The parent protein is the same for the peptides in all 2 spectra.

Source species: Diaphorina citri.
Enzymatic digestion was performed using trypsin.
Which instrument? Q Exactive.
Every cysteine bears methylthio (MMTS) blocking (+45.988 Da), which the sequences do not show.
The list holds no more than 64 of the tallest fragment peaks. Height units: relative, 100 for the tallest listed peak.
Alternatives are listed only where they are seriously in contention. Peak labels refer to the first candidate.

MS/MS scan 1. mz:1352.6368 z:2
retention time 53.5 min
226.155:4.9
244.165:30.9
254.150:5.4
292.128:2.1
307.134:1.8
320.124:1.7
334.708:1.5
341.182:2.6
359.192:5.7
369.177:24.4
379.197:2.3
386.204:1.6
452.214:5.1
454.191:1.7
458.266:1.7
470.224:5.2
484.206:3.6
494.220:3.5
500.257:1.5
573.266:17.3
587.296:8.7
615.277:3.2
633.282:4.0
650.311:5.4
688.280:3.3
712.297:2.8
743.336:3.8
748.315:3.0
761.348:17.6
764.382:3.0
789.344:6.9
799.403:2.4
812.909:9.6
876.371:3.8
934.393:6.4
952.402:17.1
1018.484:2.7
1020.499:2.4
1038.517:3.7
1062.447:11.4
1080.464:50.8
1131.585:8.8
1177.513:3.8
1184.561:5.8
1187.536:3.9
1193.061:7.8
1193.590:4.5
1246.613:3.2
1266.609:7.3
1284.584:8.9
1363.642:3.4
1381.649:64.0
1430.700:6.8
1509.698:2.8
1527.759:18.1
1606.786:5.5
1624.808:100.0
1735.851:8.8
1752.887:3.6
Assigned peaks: 1624.808: y16, 1080.464: b10, 244.165: y2, 369.177: DPGV internal, 1527.759: y15, 761.348: a8, 573.266: b6, 952.402: b9, 1062.447: b10-H2O, 812.909: y16++, 1735.851: y17-NH3, 1131.585: y11, 587.296: y5, 1193.061: y23++, 789.344: b8, 1430.700: y14, 934.393: b9-H2O, 1184.561: y23-NH3++, 359.192: y3, 1606.786: y16-H2O, 254.150: PGV internal, 470.224: PGVDT internal, 226.155: y2-H2O, 1177.513: b11, 1752.887: y17, 1246.613: y12, 764.382: y15++, 341.182: y3-H2O, 379.197: PPPS internal, 292.128: a3, 458.266: y4, 320.124: b3, 454.191: PPSDG internal
Assignment: GFDPGVDTYQPPPSDGSSLTVEVDPK, probability 0.99

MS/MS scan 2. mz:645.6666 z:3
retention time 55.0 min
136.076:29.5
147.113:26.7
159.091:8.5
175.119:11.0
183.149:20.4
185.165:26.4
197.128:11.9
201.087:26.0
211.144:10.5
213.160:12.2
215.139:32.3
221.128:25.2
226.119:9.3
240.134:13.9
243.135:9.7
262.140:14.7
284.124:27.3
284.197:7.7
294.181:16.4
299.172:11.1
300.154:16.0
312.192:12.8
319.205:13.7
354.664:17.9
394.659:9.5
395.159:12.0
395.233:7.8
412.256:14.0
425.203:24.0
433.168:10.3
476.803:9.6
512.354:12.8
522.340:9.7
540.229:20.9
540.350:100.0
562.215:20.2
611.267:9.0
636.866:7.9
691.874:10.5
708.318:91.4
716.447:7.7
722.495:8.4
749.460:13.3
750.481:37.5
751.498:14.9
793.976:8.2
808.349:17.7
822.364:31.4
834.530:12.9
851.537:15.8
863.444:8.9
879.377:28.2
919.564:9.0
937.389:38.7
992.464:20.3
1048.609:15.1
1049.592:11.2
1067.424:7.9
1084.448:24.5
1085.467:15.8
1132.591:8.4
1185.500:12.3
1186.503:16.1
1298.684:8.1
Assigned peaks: 540.350: b5, 708.318: y6, 937.389: y8, 750.481: b7, 215.139: LT internal, 822.364: y7, 136.076: imm(Y), 284.124: PAD internal, 147.113: y1, 1084.448: y9, 425.203: y3, 540.229: y4, 183.149: LP-CO internal, 562.215: PADYD internal, 354.664: y6++, 294.181: PLT-H2O internal, 1186.503: y10 13C, 851.537: b8, 262.140: y2, 412.256: QGLL internal, 240.134: b2-NH3, 319.205: b6++, 312.192: PLT internal, 512.354: a5, 1185.500: y10, 197.128: LT-H2O internal, 299.172: QGL internal, 211.144: LP internal, 522.340: b5-H2O, 611.267: y5, 722.495: a7, 1067.424: y9-NH3, 284.197: GLL internal
Assignment: KQGLLPLTFDNPADYDK, probability 0.99

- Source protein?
  Aconitate hydratase, mitochondrial (LOC103510188, A0A3Q0IZI1).

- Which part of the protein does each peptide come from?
  GFDPGVDTYQPPPSDGSSLTVEVDPK (542-567), KQGLLPLTFDNPADYDK (707-723).

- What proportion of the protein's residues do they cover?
  That is 43 of 788 residues, so 5%.